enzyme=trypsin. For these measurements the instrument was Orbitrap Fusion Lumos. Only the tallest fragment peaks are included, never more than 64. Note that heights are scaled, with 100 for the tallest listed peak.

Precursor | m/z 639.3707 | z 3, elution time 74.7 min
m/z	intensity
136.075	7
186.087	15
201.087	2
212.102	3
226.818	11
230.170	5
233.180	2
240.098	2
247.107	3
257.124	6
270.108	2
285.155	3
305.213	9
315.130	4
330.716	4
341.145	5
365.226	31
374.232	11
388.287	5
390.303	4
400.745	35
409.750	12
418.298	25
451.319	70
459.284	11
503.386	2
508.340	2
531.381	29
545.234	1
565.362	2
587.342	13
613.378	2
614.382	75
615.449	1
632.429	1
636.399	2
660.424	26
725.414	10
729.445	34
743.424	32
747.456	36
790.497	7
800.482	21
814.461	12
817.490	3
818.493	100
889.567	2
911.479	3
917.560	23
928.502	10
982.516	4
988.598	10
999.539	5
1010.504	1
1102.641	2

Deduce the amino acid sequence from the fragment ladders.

The precursor, m/z 639.3707 with charge state 3+, has neutral mass 1915.090 Da.

Starting from water plus a proton (19.018), the y series reads from the C-terminus:
y1 451.319: +432.301 = K(+304.21)
y2 614.382: +163.063 = Y
y3 743.424: +129.042 = E
y4 814.461: +71.037 = A
y5 928.502: +114.041 = N
y6 999.539: +71.037 = A
Taking the last y ion from MH+ leaves 916.56 = a gap, left open

Starting from a proton (1.007), the b series reads from the N-terminus:
b1 418.298: +417.291 = L/I with the terminal +304.21
b2 531.381: +113.083 = L/I
b3 660.424: +129.043 = E
b4 747.456: +87.032 = S
b5 818.493: +71.037 = A
b6 917.560: +99.067 = V
b7 988.598: +71.038 = A
b8 1102.641: +114.043 = N

Spectrum assigned to (tmtpro)-LIESAVANAEYK(tmtpro) (calc. 1915.091 Da). The mass differences alone cannot distinguish L from I.

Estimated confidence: 99%
Peak annotations:
y1	451.319
y2	614.382
y3	743.424
y4	814.461
y5	928.502
y6	999.539
b1	418.298
b2	531.381
b3	660.424
b4	747.456
b5	818.493
b6	917.560
b7	988.598
b8	1102.641
y3-H2O	725.414
y5-NH3	911.479
y6-NH3	982.516
b4-H2O	729.445
b5-H2O	800.482
a1	390.303
a2	503.386
a3	632.429
a5	790.497
a6	889.567
int AN	186.087
int AE	201.087
int ANA	257.124
int VAN	285.155
int NAE	315.130
imm. Y	136.075
cleaved tag	305.213